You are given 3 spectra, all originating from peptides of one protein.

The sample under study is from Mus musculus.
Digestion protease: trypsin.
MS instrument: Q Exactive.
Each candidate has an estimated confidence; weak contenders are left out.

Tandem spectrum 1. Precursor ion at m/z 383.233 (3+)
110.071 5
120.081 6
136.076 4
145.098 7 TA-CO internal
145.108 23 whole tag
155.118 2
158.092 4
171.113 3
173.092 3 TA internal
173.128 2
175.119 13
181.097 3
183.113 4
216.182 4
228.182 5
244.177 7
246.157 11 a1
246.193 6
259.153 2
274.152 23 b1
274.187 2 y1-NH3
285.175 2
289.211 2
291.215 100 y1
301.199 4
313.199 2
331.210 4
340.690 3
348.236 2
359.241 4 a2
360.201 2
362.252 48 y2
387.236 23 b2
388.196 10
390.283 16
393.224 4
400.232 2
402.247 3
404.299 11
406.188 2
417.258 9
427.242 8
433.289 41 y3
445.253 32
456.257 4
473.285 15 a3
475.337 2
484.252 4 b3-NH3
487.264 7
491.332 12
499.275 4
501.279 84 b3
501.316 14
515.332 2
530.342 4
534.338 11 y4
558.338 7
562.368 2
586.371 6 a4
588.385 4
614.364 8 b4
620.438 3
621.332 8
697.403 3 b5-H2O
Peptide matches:
- (itraq4)-ELNITAAK(itraq4) (high)

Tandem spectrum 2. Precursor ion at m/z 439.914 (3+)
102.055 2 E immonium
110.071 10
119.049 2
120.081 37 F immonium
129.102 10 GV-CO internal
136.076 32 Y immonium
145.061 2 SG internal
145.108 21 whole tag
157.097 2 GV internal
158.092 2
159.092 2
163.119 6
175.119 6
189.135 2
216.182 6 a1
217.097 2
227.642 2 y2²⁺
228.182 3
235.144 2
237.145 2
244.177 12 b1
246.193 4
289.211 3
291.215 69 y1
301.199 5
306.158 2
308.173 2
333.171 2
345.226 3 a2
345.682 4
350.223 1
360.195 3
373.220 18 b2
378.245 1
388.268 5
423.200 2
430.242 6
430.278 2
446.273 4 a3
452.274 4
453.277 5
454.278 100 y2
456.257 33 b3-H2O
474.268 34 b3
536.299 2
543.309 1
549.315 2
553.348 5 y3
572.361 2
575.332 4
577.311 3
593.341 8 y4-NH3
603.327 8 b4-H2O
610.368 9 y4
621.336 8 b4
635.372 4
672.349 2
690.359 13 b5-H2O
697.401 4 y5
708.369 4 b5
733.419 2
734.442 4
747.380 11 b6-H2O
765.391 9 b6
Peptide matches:
- (itraq4)-VETFSGVYK(itraq4) (high)

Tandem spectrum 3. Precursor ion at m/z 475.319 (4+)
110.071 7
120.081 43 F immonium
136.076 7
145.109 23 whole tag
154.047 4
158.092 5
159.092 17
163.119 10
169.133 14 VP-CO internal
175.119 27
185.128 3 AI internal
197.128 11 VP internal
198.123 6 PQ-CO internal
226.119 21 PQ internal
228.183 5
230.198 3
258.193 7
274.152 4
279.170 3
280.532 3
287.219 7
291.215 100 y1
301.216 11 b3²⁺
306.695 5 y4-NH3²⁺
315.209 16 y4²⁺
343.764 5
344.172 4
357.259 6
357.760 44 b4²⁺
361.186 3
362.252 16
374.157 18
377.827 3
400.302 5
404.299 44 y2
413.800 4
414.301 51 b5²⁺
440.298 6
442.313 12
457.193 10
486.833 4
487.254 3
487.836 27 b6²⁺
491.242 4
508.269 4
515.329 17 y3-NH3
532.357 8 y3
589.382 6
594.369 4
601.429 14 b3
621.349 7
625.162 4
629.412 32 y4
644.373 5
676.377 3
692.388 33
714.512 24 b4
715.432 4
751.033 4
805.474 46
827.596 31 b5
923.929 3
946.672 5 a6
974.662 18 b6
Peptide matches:
- (itraq4)-K(itraq4)AIIIFVPVPQLK(itraq4) (high)

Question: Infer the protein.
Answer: Small ribosomal subunit protein eS7 (Rps7, P62082).

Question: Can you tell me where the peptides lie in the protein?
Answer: ELNITAAK (42-49), KAIIIFVPVPQLK (58-70), VETFSGVYK (170-178).

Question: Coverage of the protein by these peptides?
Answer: 15%, that is 30 of 194 residues.